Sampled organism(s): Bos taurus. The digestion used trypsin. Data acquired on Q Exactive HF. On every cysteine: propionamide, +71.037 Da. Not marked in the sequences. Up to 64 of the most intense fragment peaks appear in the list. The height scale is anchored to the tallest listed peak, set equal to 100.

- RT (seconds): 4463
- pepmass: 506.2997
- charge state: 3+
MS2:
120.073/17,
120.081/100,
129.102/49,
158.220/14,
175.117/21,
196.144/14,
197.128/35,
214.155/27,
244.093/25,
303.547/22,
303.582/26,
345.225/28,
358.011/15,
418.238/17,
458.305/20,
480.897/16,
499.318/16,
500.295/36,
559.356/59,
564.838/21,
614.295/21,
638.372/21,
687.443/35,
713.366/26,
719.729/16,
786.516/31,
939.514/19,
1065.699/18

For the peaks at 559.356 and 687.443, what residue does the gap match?
Measured gap 128.087 versus residue mass 128.095: a match to lysine (K).

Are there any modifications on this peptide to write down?
No reportable modification.

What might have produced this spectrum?
QLFDQVVKTIGLR [near certain, 99%]

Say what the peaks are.
120.081  immonium F
175.117  y1
214.155  a2
244.093  DQ internal
345.225  y3
458.305  y4
500.295  p-H2O 3+
559.356  y5
564.838  y10 2+
614.295  b5-H2O
638.372  y11 2+
687.443  y6
713.366  b6-H2O
786.516  y7

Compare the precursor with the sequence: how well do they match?
Expected m/z 506.2997; deviation 0.0 ppm.

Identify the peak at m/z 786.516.
The peak at m/z 786.516 comes from y7, that is, the last 7 residues (VKTIGLR), charge 1+.